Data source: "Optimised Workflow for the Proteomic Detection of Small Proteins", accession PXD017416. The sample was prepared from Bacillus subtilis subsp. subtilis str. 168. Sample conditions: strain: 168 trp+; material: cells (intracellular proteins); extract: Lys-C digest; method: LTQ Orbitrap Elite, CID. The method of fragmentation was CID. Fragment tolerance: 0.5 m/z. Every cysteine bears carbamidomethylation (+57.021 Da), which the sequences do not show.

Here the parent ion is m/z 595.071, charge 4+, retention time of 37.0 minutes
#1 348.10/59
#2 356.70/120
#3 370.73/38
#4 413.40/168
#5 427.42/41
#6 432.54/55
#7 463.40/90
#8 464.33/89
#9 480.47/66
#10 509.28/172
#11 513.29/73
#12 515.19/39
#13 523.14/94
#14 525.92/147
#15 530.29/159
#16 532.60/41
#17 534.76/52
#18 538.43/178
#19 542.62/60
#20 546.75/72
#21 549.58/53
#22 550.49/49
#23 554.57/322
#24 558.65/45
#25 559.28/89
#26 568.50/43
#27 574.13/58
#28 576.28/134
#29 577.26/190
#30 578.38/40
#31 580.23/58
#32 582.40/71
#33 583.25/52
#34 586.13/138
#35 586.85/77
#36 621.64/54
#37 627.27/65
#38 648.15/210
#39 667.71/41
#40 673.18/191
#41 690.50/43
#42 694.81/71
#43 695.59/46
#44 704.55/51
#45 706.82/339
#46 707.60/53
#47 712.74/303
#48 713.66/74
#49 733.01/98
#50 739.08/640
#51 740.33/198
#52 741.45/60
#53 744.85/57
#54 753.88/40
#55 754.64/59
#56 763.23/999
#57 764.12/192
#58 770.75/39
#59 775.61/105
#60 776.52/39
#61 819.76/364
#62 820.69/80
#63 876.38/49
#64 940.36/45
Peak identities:
| m/z | ion |
|---|---|
| 576.28 | y5 |
| 775.61 | y8 |
| 523.14 | y10++ |
| 648.15 | y12++ |
| 712.74 | y13++ |
| 763.23 | y14++ |
| 509.28 | y14+++ |
| 819.76 | y15++ |
| 706.82 | y19+++ |
| 739.08 | y20+++ |
| 627.27 | b5 |
| 559.28 | y5-NH3 |
| 776.52 | y8 iso1 |
Best hit: YPTHQIITELHRLAAGNVSEK
Confidence in the match: secure
Mods: none; Intensity explained: 45%; Backbone bonds with an ion: 10 of 20; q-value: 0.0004; Protein: NADH dehydrogenase-like protein YjlD (yjlD, P80861); Precursor neutral mass: 2376.255 Da